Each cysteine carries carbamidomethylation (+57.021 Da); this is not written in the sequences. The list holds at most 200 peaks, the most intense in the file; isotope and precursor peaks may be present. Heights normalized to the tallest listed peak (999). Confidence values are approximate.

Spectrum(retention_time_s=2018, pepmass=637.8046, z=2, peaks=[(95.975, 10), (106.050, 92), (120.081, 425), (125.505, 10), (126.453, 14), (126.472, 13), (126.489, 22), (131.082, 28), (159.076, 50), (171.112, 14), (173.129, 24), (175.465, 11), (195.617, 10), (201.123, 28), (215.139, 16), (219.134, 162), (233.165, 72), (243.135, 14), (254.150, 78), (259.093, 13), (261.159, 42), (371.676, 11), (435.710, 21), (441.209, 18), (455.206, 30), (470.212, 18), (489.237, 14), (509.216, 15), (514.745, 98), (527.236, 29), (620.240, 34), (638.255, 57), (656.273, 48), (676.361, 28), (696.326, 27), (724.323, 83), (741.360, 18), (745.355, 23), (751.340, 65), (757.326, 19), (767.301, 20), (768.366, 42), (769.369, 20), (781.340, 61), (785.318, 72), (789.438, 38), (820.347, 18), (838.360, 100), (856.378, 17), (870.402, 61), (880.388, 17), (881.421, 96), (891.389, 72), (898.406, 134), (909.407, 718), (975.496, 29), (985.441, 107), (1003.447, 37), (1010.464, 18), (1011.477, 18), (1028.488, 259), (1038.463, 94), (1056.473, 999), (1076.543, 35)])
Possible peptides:
* ASIEEGHGGAFIS (confident, 99%)
Modified residues: none
Share of listed intensity explained: 69%
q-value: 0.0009
From protein: Short chain dehydrogenase (SMACR_01191, A0A8S8ZXZ9)
Precursor neutral mass: 1273.595 Da
Peptide ends: one end was not made by the enzyme
Peak labels: b11 at 1056.473; b10 at 909.407; imm(F) at 120.081; y2 at 219.134; y10-H2O at 985.441; b9 at 838.360; b11-H2O at 1038.463; y1 at 106.050; b7 at 724.323; b3-H2O at 254.150; FI-CO internal at 233.165; b10-H2O at 891.389; b8 at 781.340; b2 at 159.076; FI internal at 261.159; y10 at 1003.447; b10++ at 455.206; y2-H2O at 201.123; a2 at 131.082; a7 at 696.326; y8 at 745.355; b9-H2O at 820.347; IE-CO internal at 215.139; IE internal at 243.135; EE internal at 259.093

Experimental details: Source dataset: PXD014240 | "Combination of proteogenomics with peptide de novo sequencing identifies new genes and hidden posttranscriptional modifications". Material from Sordaria macrospora was analysed. Conditions of this sample: strain: R19027 (wild type); genotype: wild type; genome: PRJNA391581; material: mycelium; time: 7 days; medium: BMM liquid medium; method: trypsin digestion, pH 8. The proteins were cleaved with trypsin.